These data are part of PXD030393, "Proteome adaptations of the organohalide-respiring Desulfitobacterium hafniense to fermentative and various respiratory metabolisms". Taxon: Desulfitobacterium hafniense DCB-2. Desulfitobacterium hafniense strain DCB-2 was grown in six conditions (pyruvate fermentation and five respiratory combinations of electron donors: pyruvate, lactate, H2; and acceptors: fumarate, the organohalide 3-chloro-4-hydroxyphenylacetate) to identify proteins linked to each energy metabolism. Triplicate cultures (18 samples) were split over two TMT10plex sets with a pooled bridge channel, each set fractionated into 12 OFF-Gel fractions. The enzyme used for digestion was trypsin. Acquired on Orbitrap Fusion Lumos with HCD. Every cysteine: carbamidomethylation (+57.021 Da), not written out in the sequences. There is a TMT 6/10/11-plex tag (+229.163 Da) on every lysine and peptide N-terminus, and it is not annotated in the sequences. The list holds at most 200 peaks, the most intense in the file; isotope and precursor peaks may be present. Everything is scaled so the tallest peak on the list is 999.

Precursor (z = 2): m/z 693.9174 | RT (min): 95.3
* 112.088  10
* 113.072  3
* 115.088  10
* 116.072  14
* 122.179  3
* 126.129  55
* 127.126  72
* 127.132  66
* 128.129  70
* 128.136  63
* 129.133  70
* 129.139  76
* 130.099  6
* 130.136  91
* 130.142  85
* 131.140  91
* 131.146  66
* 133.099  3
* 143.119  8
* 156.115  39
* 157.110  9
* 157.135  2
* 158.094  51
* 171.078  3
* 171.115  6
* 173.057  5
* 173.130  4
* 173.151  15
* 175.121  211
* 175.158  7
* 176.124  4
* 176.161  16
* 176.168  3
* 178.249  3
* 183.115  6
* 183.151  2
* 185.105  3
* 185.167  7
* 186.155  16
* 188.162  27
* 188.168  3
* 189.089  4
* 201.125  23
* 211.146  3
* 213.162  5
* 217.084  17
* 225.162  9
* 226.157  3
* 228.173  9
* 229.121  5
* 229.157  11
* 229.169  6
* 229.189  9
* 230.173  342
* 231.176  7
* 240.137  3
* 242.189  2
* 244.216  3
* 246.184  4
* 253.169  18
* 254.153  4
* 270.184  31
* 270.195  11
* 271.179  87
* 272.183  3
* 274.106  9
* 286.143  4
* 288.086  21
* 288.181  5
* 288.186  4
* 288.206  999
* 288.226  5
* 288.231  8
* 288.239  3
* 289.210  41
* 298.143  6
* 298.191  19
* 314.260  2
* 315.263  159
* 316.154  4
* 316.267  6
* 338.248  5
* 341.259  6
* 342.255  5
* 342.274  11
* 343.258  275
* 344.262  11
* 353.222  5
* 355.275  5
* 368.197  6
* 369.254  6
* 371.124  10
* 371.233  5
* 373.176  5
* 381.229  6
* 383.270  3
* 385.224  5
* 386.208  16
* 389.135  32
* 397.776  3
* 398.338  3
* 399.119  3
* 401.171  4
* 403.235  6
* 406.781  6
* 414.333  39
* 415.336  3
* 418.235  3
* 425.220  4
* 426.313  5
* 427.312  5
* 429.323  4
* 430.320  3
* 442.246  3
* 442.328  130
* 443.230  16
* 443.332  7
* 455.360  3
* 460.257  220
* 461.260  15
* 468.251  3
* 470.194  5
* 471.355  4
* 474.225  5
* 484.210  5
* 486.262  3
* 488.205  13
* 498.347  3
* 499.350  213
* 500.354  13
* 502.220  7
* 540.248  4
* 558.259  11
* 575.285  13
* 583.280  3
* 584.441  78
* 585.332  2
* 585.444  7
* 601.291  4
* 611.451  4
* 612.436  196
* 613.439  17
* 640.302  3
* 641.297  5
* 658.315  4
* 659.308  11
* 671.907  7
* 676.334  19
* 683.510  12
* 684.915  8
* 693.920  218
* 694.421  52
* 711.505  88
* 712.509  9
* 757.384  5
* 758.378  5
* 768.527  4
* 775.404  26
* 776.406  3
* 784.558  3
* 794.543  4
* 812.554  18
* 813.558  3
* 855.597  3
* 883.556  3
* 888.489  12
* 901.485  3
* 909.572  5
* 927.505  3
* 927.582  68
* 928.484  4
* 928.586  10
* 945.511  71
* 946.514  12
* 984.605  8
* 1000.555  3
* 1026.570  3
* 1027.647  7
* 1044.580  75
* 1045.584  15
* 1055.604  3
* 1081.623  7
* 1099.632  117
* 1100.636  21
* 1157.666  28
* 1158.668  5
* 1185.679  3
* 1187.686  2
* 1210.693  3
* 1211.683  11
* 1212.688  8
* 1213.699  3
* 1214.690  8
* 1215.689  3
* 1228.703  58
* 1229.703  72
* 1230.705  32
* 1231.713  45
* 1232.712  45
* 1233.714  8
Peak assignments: 175.121 -> y1 +R, 288.206 -> y2 +L, 403.235 -> y3 +D, 460.257 -> y4 +G, 575.285 -> y5 +D, 676.334 -> y6 +T, 775.404 -> y7 +V, 888.489 -> y8 +I, 945.511 -> y9 +G, 1044.580 -> y10 +V, 343.258 -> b1 +L, 442.328 -> b2 +V, 499.350 -> b3 +G, 612.436 -> b4 +I, 711.505 -> b5 +V, 812.554 -> b6 +T, 927.582 -> b7 +D, 984.605 -> b8 +G, 1099.632 -> b9 +D, 157.110 -> y1-18, 158.094 -> y1-17, 270.195 -> y2-18, 271.179 -> y2-17, 385.224 -> y3-18, 386.208 -> y3-17, 442.246 -> y4-18, 443.230 -> y4-17, 558.259 -> y5-17, 659.308 -> y6-17, 758.378 -> y7-17, 927.505 -> y9-18, 928.484 -> y9-17, 1026.570 -> y10-18, 794.543 -> b6-18, 909.572 -> b7-18, 1081.623 -> b9-18, 315.263 -> a1, 414.333 -> a2, 471.355 -> a3, 584.441 -> a4, 683.510 -> a5, 784.558 -> a6, 684.915 -> parent-18^2, 693.920 -> parent^2, 143.119 -> internal GI-28, 171.115 -> internal GI, 173.057 -> internal DG, 173.130 -> internal VT-28, 183.115 -> internal VT-18, 185.167 -> internal IV-28, 189.089 -> internal TD-28, 201.125 -> internal VT, 213.162 -> internal IV, 217.084 -> internal TD, 229.121 -> internal DL, 270.184 -> internal VGI, 274.106 -> internal TDG, 286.143 -> internal GDL, 288.086 -> internal DGD, 298.143 -> internal VTD-18, 316.154 -> internal VTD, 369.254 -> internal VGIV, 371.233 -> internal GIVT, 373.176 -> internal VTDG, 389.135 -> internal TDGD, 401.171 -> internal DGDL, 112.088 -> imm. R-17, 230.173 -> cleaved tag, 126.129 -> tag reporter, 127.126 -> tag reporter, 127.132 -> tag reporter, 128.129 -> tag reporter, 128.136 -> tag reporter, 129.133 -> tag reporter, 129.139 -> tag reporter, 130.136 -> tag reporter, 130.142 -> tag reporter, 131.140 -> tag reporter, 131.146 -> tag reporter, 176.124 -> y1 isotope, 231.176 -> cleaved tag isotope, 272.183 -> y2-17 isotope, 316.267 -> a1 isotope, 344.262 -> b1 isotope, 415.336 -> a2 isotope, 443.332 -> b2 isotope, 461.260 -> y4 isotope, 500.354 -> b3 isotope, 585.444 -> a4 isotope, 613.439 -> b4 isotope, 694.421 -> parent^2 isotope, 712.509 -> b5 isotope, 776.406 -> y7 isotope, 813.558 -> b6 isotope, 928.586 -> b7 isotope, 946.514 -> y9 isotope, 1045.584 -> y10 isotope, 1100.636 -> b9 isotope
Call: LVGIVTDGDLR - confident, 99%
Modified residues: only the fixed ones
Calculated mass: 1385.8081 Da
Error: +8.7 ppm
Matched intensity: 85%
Cleavages seen: 10 of 10
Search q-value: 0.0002
Source protein: CBS domain containing protein (Dhaf_4941, B8G0J8)
Protein's organism: Desulfitobacterium hafniense
Measured neutral mass: 1385.820 Da
Order not fixed by the main ion series: none